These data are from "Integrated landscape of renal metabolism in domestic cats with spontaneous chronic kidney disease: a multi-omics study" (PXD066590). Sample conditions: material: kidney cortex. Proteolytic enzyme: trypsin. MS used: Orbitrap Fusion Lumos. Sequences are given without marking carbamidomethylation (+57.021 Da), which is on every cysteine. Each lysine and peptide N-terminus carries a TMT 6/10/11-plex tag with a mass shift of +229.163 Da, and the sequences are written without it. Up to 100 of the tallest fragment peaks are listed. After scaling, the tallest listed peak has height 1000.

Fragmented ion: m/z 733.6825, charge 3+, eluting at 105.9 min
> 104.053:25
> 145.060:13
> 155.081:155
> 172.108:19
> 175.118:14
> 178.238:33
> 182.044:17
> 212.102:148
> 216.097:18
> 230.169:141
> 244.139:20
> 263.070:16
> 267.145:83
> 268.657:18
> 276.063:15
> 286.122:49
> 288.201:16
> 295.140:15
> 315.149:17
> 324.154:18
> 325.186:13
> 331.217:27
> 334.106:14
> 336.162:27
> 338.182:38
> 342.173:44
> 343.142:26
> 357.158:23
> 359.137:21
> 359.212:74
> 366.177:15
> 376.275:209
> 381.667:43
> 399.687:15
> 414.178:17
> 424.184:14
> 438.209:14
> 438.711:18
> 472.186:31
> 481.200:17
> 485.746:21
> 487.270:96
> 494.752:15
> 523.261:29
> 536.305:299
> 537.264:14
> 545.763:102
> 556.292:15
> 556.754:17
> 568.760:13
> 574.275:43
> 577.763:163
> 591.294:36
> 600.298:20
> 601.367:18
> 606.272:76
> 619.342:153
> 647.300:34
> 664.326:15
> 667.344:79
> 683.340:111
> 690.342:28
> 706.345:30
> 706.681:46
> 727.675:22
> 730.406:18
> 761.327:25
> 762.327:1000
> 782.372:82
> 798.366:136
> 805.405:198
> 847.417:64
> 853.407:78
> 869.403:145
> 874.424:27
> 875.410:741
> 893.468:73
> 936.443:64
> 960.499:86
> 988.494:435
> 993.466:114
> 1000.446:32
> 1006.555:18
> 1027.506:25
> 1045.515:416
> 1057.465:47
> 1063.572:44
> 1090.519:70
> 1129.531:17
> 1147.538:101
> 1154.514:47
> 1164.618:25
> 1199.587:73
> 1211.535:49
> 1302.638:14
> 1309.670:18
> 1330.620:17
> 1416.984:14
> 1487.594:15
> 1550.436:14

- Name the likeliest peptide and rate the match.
  EQCDLLGPGMADM[Oxidation]CK 0.99

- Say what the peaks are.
  762.327: b4
875.410: b5
988.494: b6
1045.515: b7
536.305: y2
376.275: y1
805.405: y5-CH4SO
577.763: y8++
155.081: int. GP
619.342: y3-CH4SO
212.102: int. GPG
869.403: y5
230.169: cleaved tag
798.366: y4
993.466: y7-CH4SO
683.340: y3
545.763: y8-CH4SO++
1147.538: y9-CH4SO
487.270: b2
960.499: a6
606.272: y9++
359.212: b1
1199.587: b9
1090.519: y8-CH4SO
847.417: a5
936.443: y6-CH4SO
1211.535: y9
286.122: int. PGM
1154.514: y8
1057.465: y7
342.173: y3++
574.275: y9-CH4SO++
647.300: b3
1000.446: y6
472.186: int. PGMAD
331.217: a1
343.142: int. GPGM
104.053: imm. M
1027.506: b7-H2O
357.158: int. PGMA
727.675: prec-H2O+++
268.657: y2++
1330.620: b10
263.070: int. DM[Oxidation]
399.687: y4++
276.063: int. CD
334.106: int. ADM[Oxidation]
1302.638: a10
568.760: y8-H2O++
325.186: int. LGPG

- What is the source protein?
  Prosaposin (PSAP, A0ABI7YHN0), residues 275 to 289.